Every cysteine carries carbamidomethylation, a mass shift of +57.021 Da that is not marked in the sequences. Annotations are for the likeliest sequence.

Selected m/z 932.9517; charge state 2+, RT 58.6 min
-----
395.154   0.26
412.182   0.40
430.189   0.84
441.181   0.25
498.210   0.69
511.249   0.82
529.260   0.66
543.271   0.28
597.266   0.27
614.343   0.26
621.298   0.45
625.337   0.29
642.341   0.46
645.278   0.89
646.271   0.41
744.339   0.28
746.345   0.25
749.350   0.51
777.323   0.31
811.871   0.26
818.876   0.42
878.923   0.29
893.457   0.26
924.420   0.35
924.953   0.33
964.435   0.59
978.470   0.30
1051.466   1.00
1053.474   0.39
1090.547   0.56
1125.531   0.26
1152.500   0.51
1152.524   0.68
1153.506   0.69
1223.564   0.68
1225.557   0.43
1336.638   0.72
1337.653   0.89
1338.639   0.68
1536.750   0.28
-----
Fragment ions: 498.21 (y3), 645.28 (y4), 744.34 (y5), 964.44 (y7), 1051.47 (y8), 1152.52 (y9), 1223.56 (y10), 1336.64 (y11), 1536.75 (y13), 430.19 (b4), 529.26 (b5), 642.34 (b6), 412.18 (b4-H2O), 511.25 (b5-H2O), 924.42 (parent-NH3 2+)
Rank 1: VNDTVLATSGYVFCYR
Confidence in the match: 99%
Molecular formula: C83H125N21O26S | Calculated monoisotopic mass: 1863.8825 Da | Precursor mass error: +3.4 ppm | Share of listed intensity explained: 49% | Bond coverage: 10 of 15 | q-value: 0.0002 | Residues whose order the peaks leave open: V1-D3, G10-Y11, C14-R16

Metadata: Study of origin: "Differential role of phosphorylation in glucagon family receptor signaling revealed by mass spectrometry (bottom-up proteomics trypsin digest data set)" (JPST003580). This one is from Homo sapiens. Experimental condition: strain: FreeStyle 293-F; material: cells; treatment: biotinylated GCGR agonist; dose: 1 µM; time: 10 min. Digestion was done with trypsin.